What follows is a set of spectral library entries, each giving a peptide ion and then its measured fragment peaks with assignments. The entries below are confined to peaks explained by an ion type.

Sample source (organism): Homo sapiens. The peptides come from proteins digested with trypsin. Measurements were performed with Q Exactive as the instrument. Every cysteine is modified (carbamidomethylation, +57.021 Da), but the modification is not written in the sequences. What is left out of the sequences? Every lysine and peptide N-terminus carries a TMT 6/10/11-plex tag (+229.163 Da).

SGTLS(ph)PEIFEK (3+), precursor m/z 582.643
120.080 [55.4] Imm-F
199.107 [10.1] internal PE-CO
227.102 [13.4] internal PE
230.170 [65.2] whole tag
289.207 [3.2] a1
317.201 [7.1] b1
359.249 [3.2] y1-NH3
374.222 [20.6] b2
376.275 [86.6] y1
447.276 [22.1] a3
457.260 [9.7] b3-H2O
475.270 [65.7] b3
487.307 [10.8] y2-H2O
505.317 [60.0] y2
560.360 [10.3] a4
588.354 [19.9] b4
652.384 [100.0] y3
657.374 [57.2] b5-H3PO4
754.430 [6.8] b6-H3PO4
765.469 [21.7] y4
883.468 [38.5] b7-H3PO4
981.448 [5.2] b7
Certainty: near certain

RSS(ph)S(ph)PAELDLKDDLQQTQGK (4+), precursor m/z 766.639
193.639 [13.4] b1++
230.170 [82.6] whole tag
237.154 [6.7] b2++
271.665 [27.9] b3-H3PO4++
298.139 [11.3] internal PAE
355.164 [12.4] b4-H3PO4++
376.275 [34.0] y1
386.271 [9.9] b1
433.296 [100.0] y2
542.323 [12.7] b3-H3PO4
544.328 [32.3] y3-NH3
552.719 [10.2] b7++
561.354 [49.7] y3
586.374 [8.8] internal DLK
588.317 [9.0] internal KDD
662.402 [58.8] y4
701.401 [21.9] internal DLKD
709.323 [8.5] b4-H3PO4
773.434 [18.5] y5-NH3
790.461 [20.3] y5
901.490 [10.4] y6-NH3
1031.606 [7.3] y7
1129.610 [6.4] y8-NH3
Certainty: very likely
Other contenders: RS(ph)SS(ph)PAELDLKDDLQQTQGK, long shot

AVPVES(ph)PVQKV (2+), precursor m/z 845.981
169.133 [10.1] internal VP-CO
197.128 [5.9] internal VP
230.170 [67.0] whole tag
273.212 [30.2] a1
301.206 [100.0] b1
326.170 [2.0] internal PVE
372.280 [32.0] a2
400.275 [66.7] b2
475.343 [18.1] y2
486.323 [2.4] internal QK
497.327 [4.3] b3
568.400 [3.9] a4
585.391 [2.7] y3-H2O
586.373 [5.5] y3-NH3
596.395 [6.4] b4
603.401 [19.3] y3
682.442 [3.7] internal PVQK
697.441 [2.2] a5
702.475 [3.4] y4
725.436 [5.7] b5
794.458 [9.3] b6-H3PO4
796.991 [5.6] prec-H3PO4++
799.521 [24.6] y5
868.543 [5.1] y6-H3PO4
990.576 [2.0] b8-H3PO4
997.585 [9.7] y7-H3PO4
1193.706 [19.7] y9-H3PO4
1292.782 [2.1] y10-H3PO4
Certainty: near certain